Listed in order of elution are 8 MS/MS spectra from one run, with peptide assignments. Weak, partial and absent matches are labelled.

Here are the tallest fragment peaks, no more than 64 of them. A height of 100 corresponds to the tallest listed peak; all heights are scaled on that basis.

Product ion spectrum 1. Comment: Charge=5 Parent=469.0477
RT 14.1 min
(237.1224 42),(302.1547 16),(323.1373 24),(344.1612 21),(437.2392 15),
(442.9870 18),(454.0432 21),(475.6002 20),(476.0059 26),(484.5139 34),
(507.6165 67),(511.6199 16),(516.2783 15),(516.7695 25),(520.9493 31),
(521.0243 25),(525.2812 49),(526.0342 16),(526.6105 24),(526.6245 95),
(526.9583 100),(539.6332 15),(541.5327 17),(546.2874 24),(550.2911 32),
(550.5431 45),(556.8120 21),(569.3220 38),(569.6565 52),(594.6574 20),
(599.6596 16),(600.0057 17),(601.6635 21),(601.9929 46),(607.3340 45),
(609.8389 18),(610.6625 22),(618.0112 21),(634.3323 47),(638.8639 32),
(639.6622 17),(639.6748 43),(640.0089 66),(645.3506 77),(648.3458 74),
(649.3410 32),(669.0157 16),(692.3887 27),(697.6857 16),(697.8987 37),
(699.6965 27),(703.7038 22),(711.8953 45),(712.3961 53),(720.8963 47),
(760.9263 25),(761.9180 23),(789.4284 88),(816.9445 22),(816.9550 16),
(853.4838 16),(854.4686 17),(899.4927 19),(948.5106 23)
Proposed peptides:
- [+42.0106]-TTYNNKGPKPERGRFLHFH (confidence 90%)
Fragment ions:
507.6165: y12+++
526.6245: y13+++
526.9583: y13+++ isotope
569.3220: y14+++
569.6565: y14+++ isotope
607.3340: y15+++
645.3506: y16+++
648.3458: y10++
699.6965: y17+++
712.3961: y11++
760.9263: y12++
789.4284: y13++
853.4838: y14++

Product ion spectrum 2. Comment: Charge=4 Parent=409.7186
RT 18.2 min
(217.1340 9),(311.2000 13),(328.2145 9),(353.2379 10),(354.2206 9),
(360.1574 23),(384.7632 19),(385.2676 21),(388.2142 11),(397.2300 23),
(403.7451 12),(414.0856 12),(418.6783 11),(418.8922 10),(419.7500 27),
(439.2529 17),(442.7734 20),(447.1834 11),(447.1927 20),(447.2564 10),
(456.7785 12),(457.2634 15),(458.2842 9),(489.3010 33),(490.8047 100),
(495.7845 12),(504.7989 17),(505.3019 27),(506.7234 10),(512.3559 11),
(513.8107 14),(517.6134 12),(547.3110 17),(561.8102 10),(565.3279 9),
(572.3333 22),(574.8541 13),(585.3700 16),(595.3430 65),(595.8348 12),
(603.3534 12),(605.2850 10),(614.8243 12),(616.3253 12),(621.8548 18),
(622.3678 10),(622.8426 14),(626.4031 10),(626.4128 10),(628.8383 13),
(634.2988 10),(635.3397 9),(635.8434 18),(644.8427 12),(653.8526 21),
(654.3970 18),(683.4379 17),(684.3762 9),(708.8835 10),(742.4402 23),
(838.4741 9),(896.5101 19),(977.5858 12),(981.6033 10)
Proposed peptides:
- SPFDPDNKRVKGIY (confidence 60%)
Fragment ions:
397.2300: y10+++
447.1834: b4
489.3010: y8++
595.3430: y10++
977.5858: y8

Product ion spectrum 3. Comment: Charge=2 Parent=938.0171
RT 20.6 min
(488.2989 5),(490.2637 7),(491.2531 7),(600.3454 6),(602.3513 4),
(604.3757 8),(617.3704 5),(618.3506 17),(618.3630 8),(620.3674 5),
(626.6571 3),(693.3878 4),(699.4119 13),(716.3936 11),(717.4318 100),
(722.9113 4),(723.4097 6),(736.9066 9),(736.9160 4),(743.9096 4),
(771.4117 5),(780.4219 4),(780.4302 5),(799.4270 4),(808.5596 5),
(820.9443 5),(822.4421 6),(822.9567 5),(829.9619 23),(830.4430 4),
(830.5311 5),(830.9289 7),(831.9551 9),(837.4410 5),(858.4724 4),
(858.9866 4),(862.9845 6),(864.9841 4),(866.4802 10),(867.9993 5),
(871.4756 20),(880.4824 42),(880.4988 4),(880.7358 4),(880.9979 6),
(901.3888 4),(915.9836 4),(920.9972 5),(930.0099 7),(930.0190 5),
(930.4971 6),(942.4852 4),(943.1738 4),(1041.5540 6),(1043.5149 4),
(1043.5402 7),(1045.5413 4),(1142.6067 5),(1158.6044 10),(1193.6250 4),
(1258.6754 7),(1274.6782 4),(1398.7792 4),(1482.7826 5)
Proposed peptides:
- FLQTKVPETTQKASVTP (confidence 99%)
Fragment ions:
490.2637: b4
600.3454: b5-H2O
602.3513: y6
618.3630: b5
693.3878: y13++
699.4119: b6-H2O
717.4318: b6
736.9066: b13++
743.9096: y14++
771.4117: b14-H2O++
780.4219: b14++
799.4270: y15-NH3++
820.9443: b15-H2O++
829.9619: b15++
871.4756: b16-H2O++
880.4824: b16++
1043.5402: y10-H2O
1158.6044: y11

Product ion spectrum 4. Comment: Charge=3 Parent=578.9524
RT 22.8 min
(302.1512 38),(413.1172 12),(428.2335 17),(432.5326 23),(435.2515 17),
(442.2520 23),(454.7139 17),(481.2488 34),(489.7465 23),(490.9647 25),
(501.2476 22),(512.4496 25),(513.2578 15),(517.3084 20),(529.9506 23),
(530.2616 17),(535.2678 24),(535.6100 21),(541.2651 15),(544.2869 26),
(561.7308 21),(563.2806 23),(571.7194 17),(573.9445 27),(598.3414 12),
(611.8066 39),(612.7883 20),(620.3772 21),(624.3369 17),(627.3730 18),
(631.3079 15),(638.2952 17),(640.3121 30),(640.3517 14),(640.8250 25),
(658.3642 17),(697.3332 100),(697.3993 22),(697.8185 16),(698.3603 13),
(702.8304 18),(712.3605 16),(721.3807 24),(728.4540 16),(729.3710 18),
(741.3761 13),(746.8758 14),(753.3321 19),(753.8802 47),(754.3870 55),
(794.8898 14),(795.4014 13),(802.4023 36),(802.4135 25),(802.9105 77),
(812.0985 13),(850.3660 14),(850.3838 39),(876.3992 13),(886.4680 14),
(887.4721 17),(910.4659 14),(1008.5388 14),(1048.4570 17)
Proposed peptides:
- MPINGPFKPDHYRY (confidence 99%)
Fragment ions:
302.1512: internal-GPF
489.7465: y7++
501.2476: y3
513.2578: b5
563.2806: y8++
611.8066: y9++
631.3079: y10-H2O++
638.2952: y4
640.3121: y10++
697.3332: y11++
753.3321: y5
753.8802: y12++
754.3870: y12++ isotope
802.4023: y13++
850.3838: y6

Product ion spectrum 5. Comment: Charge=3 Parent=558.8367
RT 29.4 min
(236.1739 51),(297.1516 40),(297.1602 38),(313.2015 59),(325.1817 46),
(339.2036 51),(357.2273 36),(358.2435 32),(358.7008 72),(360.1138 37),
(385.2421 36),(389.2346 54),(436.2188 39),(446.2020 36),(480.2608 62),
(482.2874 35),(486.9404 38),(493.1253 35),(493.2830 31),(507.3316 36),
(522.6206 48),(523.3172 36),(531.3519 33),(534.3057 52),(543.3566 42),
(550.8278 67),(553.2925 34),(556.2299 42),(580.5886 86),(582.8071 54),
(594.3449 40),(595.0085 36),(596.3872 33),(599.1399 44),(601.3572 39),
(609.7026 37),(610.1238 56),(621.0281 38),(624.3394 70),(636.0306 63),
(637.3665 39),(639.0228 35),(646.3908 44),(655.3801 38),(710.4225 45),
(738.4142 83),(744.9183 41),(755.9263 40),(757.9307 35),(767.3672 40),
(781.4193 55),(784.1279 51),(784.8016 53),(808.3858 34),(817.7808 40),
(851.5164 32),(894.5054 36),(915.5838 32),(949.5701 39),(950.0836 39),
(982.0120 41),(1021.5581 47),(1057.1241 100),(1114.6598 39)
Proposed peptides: no peptide assigned

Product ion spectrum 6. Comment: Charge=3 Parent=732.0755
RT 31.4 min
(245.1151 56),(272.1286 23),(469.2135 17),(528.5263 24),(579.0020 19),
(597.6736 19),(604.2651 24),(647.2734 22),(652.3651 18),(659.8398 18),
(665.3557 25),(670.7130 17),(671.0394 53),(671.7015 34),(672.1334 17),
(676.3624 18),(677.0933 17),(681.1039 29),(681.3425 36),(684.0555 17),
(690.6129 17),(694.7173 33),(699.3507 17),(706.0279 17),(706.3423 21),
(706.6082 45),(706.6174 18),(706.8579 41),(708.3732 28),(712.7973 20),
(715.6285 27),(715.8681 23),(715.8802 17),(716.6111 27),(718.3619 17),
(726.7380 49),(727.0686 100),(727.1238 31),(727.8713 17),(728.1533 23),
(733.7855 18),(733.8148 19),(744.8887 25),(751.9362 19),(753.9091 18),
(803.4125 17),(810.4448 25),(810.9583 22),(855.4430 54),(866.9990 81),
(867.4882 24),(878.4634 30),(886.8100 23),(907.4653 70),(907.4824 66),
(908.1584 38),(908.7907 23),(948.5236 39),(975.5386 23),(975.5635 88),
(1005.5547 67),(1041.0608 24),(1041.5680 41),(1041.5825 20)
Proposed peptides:
- LANYILFKGKWKKPFDPE (confidence 90%)
Fragment ions:
245.1151: y2
604.2651: y5
753.9091: y12++
810.4448: y13++
866.9990: y14++
948.5236: y15++
975.5635: b16++
1005.5547: y16++
1041.0608: y17++
1041.5680: y17++ isotope

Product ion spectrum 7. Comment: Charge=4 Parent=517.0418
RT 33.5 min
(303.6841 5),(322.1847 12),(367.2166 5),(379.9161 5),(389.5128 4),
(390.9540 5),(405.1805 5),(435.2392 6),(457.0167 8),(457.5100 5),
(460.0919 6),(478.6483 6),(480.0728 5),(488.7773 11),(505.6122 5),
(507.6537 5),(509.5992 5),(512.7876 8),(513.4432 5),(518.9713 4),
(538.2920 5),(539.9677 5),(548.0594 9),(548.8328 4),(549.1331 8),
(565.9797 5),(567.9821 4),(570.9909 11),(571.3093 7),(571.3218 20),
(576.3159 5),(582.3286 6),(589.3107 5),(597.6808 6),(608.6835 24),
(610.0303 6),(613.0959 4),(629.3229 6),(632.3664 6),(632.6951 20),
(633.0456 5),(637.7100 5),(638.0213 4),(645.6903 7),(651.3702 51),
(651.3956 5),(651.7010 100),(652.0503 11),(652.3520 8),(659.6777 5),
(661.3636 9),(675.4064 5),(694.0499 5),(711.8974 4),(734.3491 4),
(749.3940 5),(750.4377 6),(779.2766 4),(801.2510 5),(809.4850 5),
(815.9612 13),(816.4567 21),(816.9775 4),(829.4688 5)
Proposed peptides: unknown

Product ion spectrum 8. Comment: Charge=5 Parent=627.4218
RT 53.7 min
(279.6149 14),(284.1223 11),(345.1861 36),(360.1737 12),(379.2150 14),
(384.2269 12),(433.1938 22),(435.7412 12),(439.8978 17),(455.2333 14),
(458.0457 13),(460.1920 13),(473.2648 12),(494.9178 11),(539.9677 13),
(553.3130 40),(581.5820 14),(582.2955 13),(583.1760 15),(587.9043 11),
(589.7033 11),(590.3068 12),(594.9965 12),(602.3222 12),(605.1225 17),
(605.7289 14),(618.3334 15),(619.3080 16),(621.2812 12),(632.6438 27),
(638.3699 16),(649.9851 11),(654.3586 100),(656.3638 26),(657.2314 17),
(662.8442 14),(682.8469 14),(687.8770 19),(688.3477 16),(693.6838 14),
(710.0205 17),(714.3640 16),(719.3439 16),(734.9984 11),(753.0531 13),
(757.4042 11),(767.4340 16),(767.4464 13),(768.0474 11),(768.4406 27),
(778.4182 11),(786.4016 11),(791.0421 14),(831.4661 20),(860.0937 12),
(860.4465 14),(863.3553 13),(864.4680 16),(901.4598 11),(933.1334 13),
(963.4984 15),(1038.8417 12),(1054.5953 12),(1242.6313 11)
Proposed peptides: no confident match

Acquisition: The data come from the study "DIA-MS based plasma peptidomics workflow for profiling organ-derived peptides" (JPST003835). The sample under study is from Mus musculus. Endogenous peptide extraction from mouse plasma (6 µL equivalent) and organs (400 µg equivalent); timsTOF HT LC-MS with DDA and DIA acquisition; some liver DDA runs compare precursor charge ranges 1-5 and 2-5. Sample conditions: material: liver; extract: endogenous peptide extract. Protease: none. Measurements were performed with timsTOF HT as the instrument.